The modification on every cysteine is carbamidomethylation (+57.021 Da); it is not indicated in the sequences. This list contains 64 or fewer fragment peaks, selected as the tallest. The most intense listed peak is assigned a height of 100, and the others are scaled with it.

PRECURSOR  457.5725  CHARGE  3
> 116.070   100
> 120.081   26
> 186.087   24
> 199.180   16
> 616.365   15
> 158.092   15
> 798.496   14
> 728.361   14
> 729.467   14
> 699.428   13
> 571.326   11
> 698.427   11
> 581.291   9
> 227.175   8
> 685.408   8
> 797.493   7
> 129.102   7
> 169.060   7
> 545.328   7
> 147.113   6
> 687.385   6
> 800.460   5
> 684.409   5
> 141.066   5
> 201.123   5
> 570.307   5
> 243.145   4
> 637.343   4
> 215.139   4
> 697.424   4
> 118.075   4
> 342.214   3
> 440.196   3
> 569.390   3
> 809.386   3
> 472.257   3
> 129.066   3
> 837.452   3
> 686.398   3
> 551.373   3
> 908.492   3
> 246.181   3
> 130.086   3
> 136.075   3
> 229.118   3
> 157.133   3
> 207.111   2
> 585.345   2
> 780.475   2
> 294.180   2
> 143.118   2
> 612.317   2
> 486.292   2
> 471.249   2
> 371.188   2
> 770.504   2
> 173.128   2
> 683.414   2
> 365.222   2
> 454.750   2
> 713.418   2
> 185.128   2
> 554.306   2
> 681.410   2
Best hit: FSDLASIYNGRK
Confidence: fairly high
Mods: none | Formula: C61H95N17O19 | Calculated mass: 1369.6990 Da | Precursor error: -2.4 ppm | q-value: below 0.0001 | Observed mass: 1369.696 Da
Fragment assignments: 120.081 [imm(F)], 129.102 [y(1)-H2O], 130.086 [y(1)-NH3], 136.075 [imm(Y)], 147.113 [y(1)], 207.111 [a(2)], 454.750 [y(8)^2+], 612.317 [y(11)^2+], 637.343 [y(5)], 837.452 [y(7)], 908.492 [y(8)]

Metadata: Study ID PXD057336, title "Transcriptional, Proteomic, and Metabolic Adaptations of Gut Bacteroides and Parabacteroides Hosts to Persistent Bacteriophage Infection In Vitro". Digest: trypsin. Fragmentation was carried out by HCD, with Orbitrap Exploris 480 as the instrument.